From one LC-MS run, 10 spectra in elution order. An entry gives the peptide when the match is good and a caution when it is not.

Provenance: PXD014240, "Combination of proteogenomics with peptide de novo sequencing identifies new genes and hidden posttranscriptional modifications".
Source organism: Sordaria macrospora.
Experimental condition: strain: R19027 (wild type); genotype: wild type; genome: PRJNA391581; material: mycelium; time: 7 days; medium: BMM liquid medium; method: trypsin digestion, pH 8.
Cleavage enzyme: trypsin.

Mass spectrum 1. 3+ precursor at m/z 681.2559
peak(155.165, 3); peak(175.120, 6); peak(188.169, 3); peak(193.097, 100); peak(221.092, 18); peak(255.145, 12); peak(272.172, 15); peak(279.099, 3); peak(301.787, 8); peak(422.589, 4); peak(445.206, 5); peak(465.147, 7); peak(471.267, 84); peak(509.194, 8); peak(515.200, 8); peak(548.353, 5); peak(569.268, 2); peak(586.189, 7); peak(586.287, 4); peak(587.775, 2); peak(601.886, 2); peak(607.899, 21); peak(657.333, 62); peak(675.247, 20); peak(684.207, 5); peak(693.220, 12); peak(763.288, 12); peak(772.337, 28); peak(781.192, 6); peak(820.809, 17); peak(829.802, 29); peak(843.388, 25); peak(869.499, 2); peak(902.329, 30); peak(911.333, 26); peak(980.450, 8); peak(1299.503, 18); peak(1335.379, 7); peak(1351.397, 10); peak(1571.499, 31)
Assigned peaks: 175.12 is y1, 272.17 is y2, 471.27 is y4, 586.29 is y5, 657.33 is y6, 843.39 is y8, 980.45 is y9, 587.78 is y11(2+), 829.80 is y15(2+), 911.33 is y16(2+), 607.90 is y16(3+), 221.09 is b2, 781.19 is b6, 693.22 is b12(2+), 1571.50 is b14, 255.15 is y2-NH3, 569.27 is y5-NH3, 820.81 is y15-H2O(2+), 902.33 is y16-H2O(2+), 684.21 is b12-H2O(2+), 193.10 is a2, 675.25 is p-H2O(3+)
Match: GYYDEDSHGHADADAQPR plus a calcium ion in place of two protons (+37.947 Da), site not determined [90%]
Taxon: Sordaria macrospora

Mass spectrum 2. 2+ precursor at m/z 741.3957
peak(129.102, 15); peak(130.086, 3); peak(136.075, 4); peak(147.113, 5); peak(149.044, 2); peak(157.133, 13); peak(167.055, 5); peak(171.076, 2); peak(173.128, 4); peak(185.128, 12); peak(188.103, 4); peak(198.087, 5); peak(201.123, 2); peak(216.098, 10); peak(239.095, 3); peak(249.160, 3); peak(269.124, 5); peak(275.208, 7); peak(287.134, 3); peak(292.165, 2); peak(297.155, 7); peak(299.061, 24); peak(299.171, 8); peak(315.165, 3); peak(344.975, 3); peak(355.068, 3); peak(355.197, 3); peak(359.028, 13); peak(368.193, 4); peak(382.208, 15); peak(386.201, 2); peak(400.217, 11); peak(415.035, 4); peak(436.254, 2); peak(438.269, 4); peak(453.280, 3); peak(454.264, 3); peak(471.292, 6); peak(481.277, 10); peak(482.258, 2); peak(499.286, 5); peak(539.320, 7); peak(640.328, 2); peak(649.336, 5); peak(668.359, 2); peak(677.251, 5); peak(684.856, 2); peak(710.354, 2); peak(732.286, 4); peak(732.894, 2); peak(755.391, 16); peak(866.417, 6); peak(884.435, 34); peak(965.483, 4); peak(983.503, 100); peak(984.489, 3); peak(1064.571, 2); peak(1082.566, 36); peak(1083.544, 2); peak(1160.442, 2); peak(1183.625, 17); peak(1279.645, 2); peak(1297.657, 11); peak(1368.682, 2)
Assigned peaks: 147.11 is y1, 275.21 is y2, 438.27 is y3, 539.32 is y4, 668.36 is y5, 755.39 is y6, 884.44 is y7, 983.50 is y8, 1082.57 is y9, 1183.63 is y10, 1297.66 is y11, 649.34 is y11(2+), 1368.68 is y12, 684.86 is y12(2+), 185.13 is b2, 299.17 is b3, 400.22 is b4, 499.29 is b5, 129.10 is y1-H2O, 130.09 is y1-NH3, 866.42 is y7-H2O, 965.48 is y8-H2O, 1064.57 is y9-H2O, 1279.65 is y11-H2O, 640.33 is y11-H2O(2+), 382.21 is b4-H2O, 481.28 is b5-H2O, 482.26 is b5-NH3, 157.13 is a2, 471.29 is a5, 732.89 is p-NH3(2+), 173.13 is int(TV-CO), 188.10 is int(NT-CO), 198.09 is int(NT-H2O), 201.12 is int(TV), 216.10 is int(NT), 269.12 is int(ANT-H2O), 287.13 is int(ANT), 292.17 is int(YK), 297.16 is int(NTV-H2O), 315.17 is int(NTV), 386.20 is int(ANTV), 136.08 is Imm-Y
Match: LANTVVESETYKK [99%]
Modifications: none
Molecular formula: C65H108N16O23
Theoretical neutral mass: 1480.7773 Da
Mass error: -0.3 ppm
Taxon: Sordaria macrospora
Termini: one end was not made by the enzyme

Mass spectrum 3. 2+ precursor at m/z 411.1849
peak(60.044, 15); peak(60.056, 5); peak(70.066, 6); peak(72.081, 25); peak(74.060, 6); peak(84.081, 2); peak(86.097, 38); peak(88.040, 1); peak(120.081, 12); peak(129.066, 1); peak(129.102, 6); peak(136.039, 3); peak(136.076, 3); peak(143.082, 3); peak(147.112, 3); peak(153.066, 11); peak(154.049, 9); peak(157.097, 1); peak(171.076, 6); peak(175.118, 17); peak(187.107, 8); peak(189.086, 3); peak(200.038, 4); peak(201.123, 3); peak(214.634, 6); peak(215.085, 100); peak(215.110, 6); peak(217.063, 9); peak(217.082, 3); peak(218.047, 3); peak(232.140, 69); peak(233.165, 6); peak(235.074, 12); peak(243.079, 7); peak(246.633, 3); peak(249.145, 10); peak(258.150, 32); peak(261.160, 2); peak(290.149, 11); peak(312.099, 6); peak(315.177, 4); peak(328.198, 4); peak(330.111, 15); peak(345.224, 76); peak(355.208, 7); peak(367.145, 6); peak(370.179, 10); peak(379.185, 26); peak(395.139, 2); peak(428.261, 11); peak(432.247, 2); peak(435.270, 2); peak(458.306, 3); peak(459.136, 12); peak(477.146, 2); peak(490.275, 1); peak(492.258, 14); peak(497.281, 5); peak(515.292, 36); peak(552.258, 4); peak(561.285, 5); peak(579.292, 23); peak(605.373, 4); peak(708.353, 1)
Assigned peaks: 175.12 is y1, 232.14 is y2, 345.22 is y3, 492.26 is y4, 246.63 is y4(2+), 579.29 is y5, 290.15 is y5(2+), 243.08 is b2, 330.11 is b3, 477.15 is b4, 328.20 is y3-NH3, 428.26 is y4-CH4SO, 214.63 is y4-CH4SO(2+), 515.29 is y5-CH4SO, 561.29 is y5-H2O, 258.15 is y5-CH4SO(2+), 312.10 is b3-H2O, 459.14 is b4-H2O, 215.09 is a2, 379.19 is p-CH4SO(2+), 187.11 is int(VS), 217.06 is int(SM(ox)-H2O), 235.07 is int(SM(ox)), 60.04 is Imm-S, 72.08 is Imm-V, 86.10 is Imm-L/I
Match: C(pyrocam)VSM(ox)IGR [55%] or anything else [45%]

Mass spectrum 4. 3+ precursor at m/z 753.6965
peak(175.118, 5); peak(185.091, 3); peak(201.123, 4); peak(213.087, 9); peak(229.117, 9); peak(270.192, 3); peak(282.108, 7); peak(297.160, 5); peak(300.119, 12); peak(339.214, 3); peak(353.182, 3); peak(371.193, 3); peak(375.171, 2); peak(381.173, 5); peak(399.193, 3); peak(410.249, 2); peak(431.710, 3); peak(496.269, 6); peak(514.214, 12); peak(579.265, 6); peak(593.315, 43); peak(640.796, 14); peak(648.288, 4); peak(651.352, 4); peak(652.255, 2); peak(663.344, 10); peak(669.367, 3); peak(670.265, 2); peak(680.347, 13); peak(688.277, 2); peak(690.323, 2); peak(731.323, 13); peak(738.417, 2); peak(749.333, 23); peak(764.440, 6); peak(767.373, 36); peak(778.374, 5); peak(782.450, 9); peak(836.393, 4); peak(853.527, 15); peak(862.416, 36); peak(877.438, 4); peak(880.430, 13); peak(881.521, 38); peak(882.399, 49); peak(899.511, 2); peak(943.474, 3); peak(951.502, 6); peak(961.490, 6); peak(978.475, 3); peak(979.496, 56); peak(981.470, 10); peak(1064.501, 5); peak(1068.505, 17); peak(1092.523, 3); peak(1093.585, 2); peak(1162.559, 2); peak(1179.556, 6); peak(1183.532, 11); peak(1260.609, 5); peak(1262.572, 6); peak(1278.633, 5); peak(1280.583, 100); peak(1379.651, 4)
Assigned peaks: 175.12 is y1, 593.32 is y5, 297.16 is y5(2+), 680.35 is y6, 767.37 is y7, 882.40 is y8, 981.47 is y9, 1068.51 is y10, 1183.53 is y11, 1280.58 is y12, 640.80 is y12(2+), 1379.65 is y13, 690.32 is y13(2+), 270.19 is b2, 579.27 is b5, 880.43 is b8, 979.50 is b9, 1262.57 is y12-H2O, 339.21 is b3-H3PO4, 410.25 is b4-H3PO4, 648.29 is b6-H2O, 669.37 is b7-H3PO4, 749.33 is b7-H2O, 375.17 is b7-H2O(2+), 782.45 is b8-H3PO4, 862.42 is b8-H2O, 431.71 is b8-H2O(2+), 881.52 is b9-H3PO4, 961.49 is b9-H2O, 951.50 is a9, 185.09 is int(SP), 213.09 is int(PD), 282.11 is int(PDS-H2O), 300.12 is int(PDS), 514.21 is int(PDSVD)
Match: RLS(ph)AASTIVPDSVDSSPPSHR [98%]
Modifications: phosphorylation on S3
Molecular formula: C91H152N29O36P
Theoretical neutral mass: 2258.0692 Da
Mass error: -0.7 ppm
Taxon: Sordaria macrospora

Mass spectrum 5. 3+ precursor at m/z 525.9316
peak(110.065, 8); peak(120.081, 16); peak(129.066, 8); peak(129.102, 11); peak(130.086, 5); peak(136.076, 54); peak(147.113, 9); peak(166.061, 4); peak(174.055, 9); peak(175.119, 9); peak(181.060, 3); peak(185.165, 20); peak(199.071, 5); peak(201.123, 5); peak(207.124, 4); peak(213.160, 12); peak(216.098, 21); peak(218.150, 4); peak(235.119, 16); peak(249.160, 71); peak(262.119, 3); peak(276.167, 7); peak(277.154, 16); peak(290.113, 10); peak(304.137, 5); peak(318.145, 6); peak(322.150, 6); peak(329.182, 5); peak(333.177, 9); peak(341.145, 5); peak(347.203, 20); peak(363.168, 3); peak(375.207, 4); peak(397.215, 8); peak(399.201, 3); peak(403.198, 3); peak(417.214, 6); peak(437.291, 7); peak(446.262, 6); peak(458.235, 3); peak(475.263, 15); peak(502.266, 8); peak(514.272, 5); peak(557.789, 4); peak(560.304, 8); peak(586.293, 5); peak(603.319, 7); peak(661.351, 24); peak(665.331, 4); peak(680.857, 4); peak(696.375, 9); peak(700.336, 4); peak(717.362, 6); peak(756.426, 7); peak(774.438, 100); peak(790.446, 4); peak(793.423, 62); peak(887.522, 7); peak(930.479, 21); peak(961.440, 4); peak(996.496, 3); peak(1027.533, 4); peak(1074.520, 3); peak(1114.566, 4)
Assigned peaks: 175.12 is y1, 276.17 is y2, 347.20 is y3, 475.26 is y4, 603.32 is y5, 717.36 is y6, 961.44 is y8, 1074.52 is y9, 213.16 is b2, 502.27 is b4, 458.24 is y4-NH3, 586.29 is y5-NH3, 700.34 is y6-NH3, 185.17 is a2
Match: IVAW(diox)LDENQQATR [90%]
Modifications: dioxidation on W4
Molecular formula: C67H106N20O24
Theoretical neutral mass: 1574.7689 Da
Mass error: +2.6 ppm
Taxon: Sordaria macrospora

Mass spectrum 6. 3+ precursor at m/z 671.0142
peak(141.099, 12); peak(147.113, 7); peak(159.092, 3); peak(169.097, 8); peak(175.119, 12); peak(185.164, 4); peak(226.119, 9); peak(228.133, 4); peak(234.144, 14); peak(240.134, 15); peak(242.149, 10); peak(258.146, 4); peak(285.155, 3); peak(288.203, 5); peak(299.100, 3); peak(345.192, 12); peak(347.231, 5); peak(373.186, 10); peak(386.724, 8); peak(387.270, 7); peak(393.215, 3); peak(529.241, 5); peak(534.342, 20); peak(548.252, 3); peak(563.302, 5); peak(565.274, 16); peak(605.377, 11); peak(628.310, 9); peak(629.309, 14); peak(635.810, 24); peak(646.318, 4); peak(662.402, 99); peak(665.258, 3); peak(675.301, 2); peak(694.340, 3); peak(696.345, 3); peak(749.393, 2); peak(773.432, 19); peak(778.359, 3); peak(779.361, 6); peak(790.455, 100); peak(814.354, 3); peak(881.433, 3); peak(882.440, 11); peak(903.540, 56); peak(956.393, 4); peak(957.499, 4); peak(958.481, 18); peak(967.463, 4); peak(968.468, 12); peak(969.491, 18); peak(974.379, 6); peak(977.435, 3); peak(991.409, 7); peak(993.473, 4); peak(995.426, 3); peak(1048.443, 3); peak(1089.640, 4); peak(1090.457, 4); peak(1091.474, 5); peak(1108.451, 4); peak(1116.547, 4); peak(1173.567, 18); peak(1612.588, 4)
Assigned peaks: 175.12 is y1, 288.20 is y2, 387.27 is y3, 534.34 is y4, 605.38 is y5, 662.40 is y6, 790.46 is y7, 903.54 is y8, 1089.64 is y10, 258.15 is b3, 773.43 is y7-NH3, 240.13 is b3-H2O, 675.30 is b7-H2O, 991.41 is b10-H2O, 1091.47 is b11-NH3, 242.15 is int(IQ)
Match: ASVYGTNNDSVIQGAFVIR [99%]
Modifications: none
Molecular formula: C88H139N25O29
Theoretical neutral mass: 2010.0171 Da
Mass error: +1.8 ppm
Taxon: Sordaria macrospora
Termini: one end was not made by the enzyme

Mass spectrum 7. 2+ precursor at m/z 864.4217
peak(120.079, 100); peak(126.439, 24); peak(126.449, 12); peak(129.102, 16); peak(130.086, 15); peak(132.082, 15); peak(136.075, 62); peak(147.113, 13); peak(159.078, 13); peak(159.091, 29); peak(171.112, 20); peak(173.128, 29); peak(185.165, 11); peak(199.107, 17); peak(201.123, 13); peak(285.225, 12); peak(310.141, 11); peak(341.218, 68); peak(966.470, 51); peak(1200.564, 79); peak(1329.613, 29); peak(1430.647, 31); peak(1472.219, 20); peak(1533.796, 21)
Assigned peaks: 147.11 is y1, 341.22 is y3, 966.47 is y8, 1200.56 is y10, 1329.61 is y11, 1430.65 is y12, 201.12 is b2, 129.10 is y1-H2O, 130.09 is y1-NH3, 173.13 is a2, 171.11 is int(PT-CO), 199.11 is int(PT), 120.08 is Imm-F
Match: TVPTESFFN(-nh3)FFSPPK [70%] or anything else [30%]

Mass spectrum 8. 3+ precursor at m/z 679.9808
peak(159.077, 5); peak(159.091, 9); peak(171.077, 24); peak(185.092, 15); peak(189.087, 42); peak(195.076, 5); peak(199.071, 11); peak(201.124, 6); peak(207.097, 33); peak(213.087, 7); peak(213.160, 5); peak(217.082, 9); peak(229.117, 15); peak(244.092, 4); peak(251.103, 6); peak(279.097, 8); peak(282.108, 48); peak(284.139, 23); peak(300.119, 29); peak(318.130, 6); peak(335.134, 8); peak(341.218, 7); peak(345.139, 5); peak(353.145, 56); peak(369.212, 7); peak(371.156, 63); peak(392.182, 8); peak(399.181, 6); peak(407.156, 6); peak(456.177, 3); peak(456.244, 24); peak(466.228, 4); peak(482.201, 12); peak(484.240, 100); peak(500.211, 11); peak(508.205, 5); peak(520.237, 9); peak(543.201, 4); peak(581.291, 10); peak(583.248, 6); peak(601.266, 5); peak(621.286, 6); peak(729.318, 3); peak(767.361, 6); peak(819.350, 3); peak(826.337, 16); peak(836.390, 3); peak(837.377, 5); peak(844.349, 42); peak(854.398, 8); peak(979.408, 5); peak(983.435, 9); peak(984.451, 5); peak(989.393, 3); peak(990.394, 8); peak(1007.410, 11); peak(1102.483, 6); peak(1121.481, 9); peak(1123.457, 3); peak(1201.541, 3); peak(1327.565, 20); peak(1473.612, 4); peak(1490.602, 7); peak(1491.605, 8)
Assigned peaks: 207.10 is y2, 213.09 is b2, 300.12 is b3, 371.16 is b4, 484.24 is b5, 581.29 is b6, 767.36 is b7, 854.40 is b8, 983.44 is b9, 1327.57 is b13, 189.09 is y2-H2O, 318.13 is y3-H2O, 195.08 is b2-H2O, 282.11 is b3-H2O, 353.15 is b4-H2O, 466.23 is b5-H2O, 836.39 is b8-H2O, 185.09 is a2, 456.24 is a5, 159.08 is int(SA), 199.07 is int(SE-H2O), 201.12 is int(VE-CO), 213.16 is int(IV), 217.08 is int(SE), 229.12 is int(VE), 244.09 is int(GAD), 251.10 is int(DY-CO), 279.10 is int(DY), 284.14 is int(PW), 345.14 is int(TGAD), 369.21 is int(PSAI), 392.18 is int(DYI), 407.16 is int(GADY), 500.21 is int(PWSE), 159.09 is Imm-W
Match: DPSAIPWSETGADYIVEST [99%]
Modifications: none
Molecular formula: C90H132N20O34
Theoretical neutral mass: 2036.9215 Da
Mass error: -0.4 ppm
Taxon: Sordaria macrospora
Termini: one end was not made by the enzyme

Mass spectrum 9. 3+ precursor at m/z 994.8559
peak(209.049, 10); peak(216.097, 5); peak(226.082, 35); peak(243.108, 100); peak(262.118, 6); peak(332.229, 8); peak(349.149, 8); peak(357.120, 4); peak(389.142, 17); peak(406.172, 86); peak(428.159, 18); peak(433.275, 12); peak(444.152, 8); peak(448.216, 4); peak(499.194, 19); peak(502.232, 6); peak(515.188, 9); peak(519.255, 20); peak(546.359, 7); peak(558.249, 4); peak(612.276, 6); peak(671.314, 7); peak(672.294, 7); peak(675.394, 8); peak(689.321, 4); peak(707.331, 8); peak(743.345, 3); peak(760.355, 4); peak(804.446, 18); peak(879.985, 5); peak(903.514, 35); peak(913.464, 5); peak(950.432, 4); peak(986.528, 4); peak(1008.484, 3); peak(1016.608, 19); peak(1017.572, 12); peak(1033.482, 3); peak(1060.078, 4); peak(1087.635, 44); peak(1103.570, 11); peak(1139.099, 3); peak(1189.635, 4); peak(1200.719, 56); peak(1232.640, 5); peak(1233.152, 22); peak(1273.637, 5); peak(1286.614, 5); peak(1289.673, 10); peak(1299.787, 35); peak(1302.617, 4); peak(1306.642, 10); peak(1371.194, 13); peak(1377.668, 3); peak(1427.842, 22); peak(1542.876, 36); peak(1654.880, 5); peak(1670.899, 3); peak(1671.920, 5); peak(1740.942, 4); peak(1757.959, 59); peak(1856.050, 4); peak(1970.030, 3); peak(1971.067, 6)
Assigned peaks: 332.23 is y3, 433.28 is y4, 546.36 is y5, 675.39 is y6, 804.45 is y7, 903.51 is y8, 1016.61 is y9, 1087.64 is y10, 1200.72 is y11, 1299.79 is y12, 1427.84 is y13, 1542.88 is y14, 1757.96 is y16, 1971.07 is y18, 1232.64 is y23(2+), 243.11 is b2, 406.17 is b3, 519.26 is b4, 707.33 is b6, 1740.94 is y16-NH3, 226.08 is b2-NH3, 389.14 is b3-NH3, 502.23 is b4-NH3, 689.32 is b6-H2O, 760.36 is b7-H2O, 216.10 is int(SQ), 262.12 is int(FN), 349.15 is int(SFN), 448.22 is int(SFNV)
Match: NQYLSTASFNVSQN(deam)QVLAIVEELTGKK [90%]
Modifications: deamidation on N14
Molecular formula: C131H212N34O45
Theoretical neutral mass: 2981.5346 Da
Mass error: +3.8 ppm
Taxon: Sordaria macrospora

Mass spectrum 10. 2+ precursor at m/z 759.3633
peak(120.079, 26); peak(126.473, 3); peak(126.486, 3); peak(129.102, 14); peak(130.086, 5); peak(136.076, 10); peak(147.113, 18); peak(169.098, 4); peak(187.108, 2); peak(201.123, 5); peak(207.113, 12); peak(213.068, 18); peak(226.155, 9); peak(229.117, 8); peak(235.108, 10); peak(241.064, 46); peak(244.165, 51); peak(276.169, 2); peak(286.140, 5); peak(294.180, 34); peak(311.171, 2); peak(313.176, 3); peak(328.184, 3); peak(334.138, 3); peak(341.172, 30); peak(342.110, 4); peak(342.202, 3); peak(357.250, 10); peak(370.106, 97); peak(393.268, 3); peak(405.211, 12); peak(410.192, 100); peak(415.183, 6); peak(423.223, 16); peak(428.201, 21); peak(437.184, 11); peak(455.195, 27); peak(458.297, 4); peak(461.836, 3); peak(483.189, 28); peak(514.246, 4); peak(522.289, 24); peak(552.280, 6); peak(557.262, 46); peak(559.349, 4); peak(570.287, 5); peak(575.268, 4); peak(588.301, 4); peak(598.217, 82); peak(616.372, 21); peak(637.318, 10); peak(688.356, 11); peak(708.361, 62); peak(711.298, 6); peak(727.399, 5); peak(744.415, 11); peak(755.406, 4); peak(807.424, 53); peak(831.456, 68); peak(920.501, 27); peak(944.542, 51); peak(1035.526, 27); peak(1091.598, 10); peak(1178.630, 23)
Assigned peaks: 147.11 is y1, 294.18 is y2, 423.22 is y3, 522.29 is y4, 637.32 is y5, 708.36 is y6, 807.42 is y7, 920.50 is y8, 1035.53 is y9, 241.06 is b2, 370.11 is b3, 483.19 is b4, 598.22 is b5, 711.30 is b6, 129.10 is y1-H2O, 130.09 is y1-NH3, 276.17 is y2-H2O, 405.21 is y3-H2O, 213.07 is a2, 342.11 is a3, 455.20 is a4, 201.12 is int(LD-CO), 229.12 is int(LD), 286.14 is int(VAD), 328.18 is int(DLV), 342.20 is int(LDL), 415.18 is int(ADVE), 120.08 is Imm-F
Match: C(pyrocam)PELDLVADVEFK [75%] or anything else [25%]